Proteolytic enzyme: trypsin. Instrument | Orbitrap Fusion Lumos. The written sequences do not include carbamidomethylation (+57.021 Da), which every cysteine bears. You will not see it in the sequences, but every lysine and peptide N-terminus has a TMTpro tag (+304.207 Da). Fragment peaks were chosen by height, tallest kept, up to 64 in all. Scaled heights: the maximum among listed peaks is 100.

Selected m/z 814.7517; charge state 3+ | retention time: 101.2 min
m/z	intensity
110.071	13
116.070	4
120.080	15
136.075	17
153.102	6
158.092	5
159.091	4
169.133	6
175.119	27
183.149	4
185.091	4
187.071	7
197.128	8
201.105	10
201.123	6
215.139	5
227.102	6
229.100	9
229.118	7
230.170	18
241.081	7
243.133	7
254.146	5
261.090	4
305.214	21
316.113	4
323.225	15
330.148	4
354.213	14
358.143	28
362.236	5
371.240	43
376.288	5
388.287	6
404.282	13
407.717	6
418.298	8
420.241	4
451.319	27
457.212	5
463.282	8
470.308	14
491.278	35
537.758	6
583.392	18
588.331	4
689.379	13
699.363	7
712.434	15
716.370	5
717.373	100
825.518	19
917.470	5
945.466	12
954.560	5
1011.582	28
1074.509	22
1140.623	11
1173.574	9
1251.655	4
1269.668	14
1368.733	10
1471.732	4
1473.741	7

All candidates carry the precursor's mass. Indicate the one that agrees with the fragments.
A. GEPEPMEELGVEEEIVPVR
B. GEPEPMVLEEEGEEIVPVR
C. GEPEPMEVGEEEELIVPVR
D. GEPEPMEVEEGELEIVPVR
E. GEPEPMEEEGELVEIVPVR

D fits best. Compare the matched b and y ions: 12 for A, 10 for B, 15 for C, 18 for D and 12 for E.

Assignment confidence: 99%
Peak annotations: 717.37: b4; 371.24: y3; 491.28: b2; 1011.58: y9; 358.14: internal EPM; 175.12: y1; 1074.51: b7; 305.21: whole tag; 825.52: y7; 583.39: y5; 712.43: y6; 470.31: y4; 1269.67: y11; 354.21: y3-NH3; 689.38: a4; 945.47: b6; 1140.62: y10; 201.11: internal PM-CO; 1368.73: y12; 229.10: internal PM; 1173.57: b8; 197.13: internal VP; 463.28: a2; 243.13: internal EL; 187.07: internal EG; 229.12: internal EV; 699.36: b4-H2O; 169.13: internal VP-CO; 201.12: internal EV-CO; 227.10: internal EP; 362.24: b1; 215.14: internal EL-CO; 954.56: y8; 158.09: y1-NH3; 457.21: internal PMEV; 917.47: a6; 261.09: internal ME; 588.33: b3; 1251.66: y11-H2O; 316.11: internal EEG